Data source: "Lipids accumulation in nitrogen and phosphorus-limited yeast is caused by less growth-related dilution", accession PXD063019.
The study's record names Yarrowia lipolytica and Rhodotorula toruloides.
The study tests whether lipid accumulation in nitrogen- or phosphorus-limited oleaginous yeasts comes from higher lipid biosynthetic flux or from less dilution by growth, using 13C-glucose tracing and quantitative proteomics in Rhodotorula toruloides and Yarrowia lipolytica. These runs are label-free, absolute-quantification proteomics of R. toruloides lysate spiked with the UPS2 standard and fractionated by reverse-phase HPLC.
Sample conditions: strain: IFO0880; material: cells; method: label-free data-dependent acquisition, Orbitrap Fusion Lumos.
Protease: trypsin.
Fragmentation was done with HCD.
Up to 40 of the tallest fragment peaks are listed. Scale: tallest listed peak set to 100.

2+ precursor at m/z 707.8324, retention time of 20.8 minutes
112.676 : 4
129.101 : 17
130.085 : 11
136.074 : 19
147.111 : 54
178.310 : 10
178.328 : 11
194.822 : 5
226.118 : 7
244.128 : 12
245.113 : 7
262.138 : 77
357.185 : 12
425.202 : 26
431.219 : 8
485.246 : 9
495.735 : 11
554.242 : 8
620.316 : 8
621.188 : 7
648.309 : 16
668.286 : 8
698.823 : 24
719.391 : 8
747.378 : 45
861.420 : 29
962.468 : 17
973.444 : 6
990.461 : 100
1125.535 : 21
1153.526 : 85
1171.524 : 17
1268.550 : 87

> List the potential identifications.
RAEQYVNEYN[+0.9840]K, probability 99%

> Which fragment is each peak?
{"y1": 147.11, "y2": 262.14, "y3": 425.20, "y4": 554.24, "y5": 668.29, "b3": 357.19, "b4": 485.25, "b5": 648.31, "b6": 747.38, "b7": 861.42, "b8": 990.46, "b8^2+": 495.74, "b9": 1153.53, "b10": 1268.55, "y1-H2O": 129.10, "y1-NH3": 130.09, "y2-H2O": 244.13, "y2-NH3": 245.11, "b8-NH3": 973.44, "a5": 620.32, "a8": 962.47, "a9": 1125.54, "p-H2O^2+": 698.82, "imm Y": 136.07}

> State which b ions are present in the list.
b3, b4, b5, b6, b7, b8, b9 and b10.